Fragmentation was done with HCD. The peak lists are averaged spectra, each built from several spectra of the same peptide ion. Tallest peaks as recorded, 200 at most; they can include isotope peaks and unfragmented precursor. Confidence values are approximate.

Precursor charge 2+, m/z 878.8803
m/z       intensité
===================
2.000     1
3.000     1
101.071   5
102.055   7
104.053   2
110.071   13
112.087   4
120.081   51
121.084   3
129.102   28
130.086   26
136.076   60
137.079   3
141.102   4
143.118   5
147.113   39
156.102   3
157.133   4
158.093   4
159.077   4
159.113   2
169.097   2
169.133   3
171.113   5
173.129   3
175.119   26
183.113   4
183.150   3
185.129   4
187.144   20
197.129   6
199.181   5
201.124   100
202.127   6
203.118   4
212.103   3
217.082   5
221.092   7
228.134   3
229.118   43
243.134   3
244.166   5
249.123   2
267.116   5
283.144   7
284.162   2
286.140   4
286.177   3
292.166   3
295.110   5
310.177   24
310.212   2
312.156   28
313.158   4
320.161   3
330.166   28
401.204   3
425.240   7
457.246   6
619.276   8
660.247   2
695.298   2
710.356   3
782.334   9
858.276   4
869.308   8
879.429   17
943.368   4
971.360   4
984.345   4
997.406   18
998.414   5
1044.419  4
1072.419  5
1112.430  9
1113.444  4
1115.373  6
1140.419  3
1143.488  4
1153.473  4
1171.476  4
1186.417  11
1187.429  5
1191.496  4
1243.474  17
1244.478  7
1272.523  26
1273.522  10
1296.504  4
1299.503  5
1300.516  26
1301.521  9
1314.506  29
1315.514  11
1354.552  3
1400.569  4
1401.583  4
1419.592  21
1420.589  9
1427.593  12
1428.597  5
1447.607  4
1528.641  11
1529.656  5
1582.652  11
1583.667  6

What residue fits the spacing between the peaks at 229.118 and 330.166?
Here the gap is 101.048, a match for threonine (T) with its residue mass of 101.048.

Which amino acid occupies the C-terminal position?
K, that is, lysine.

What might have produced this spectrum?
DITLAMDC(+57.02)AASEFYK + a sodium ion in place of a proton (+21.982 Da) (site open) (0.99)

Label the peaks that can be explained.
104.053 [immonium M], 120.081 [immonium F], 121.084 [immonium F isotope], 129.102 [y1-H2O+], 130.086 [y1-NH3+], 136.076 [immonium Y], 137.079 [immonium Y isotope], 147.113 [y1+], 157.133 [int. LA-CO], 159.077 [int. AS], 185.129 [int. LA], 201.124 [a2+], 202.127 [a2+ isotope], 229.118 [b2+], 286.177 [int. TLA], 292.166 [y2-H2O+], 310.177 [y2+], 312.156 [b3-H2O+], 313.158 [b3-H2O+ isotope], 330.166 [b3+], 425.240 [b4-H2O+], 457.246 [y3+], 695.298 [y5+], 997.406 [y8+], 998.414 [y8+ isotope], 1112.430 [y9+], 1113.444 [y9+ isotope], 1243.474 [y10+], 1244.478 [y10+ isotope], 1272.523 [a12+], 1273.522 [a12+ isotope], 1296.504 [y11-H2O+], 1300.516 [b12+], 1301.521 [b12+ isotope], 1314.506 [y11+], 1315.514 [y11+ isotope], 1427.593 [y12+], 1428.597 [y12+ isotope], 1528.641 [y13+], 1529.656 [y13+ isotope]

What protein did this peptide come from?
Enolase (eno, P0A6P9), residues 240 to 254.

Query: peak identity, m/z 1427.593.
mz=1427.593; ion=y12+; description=the last 12 residues (LAMDCAASEFYK), charge 1+

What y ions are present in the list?
y1, y2, y3, y5, y8, y9, y10, y11, y12 and y13.

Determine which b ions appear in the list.
b2, b3 and b12.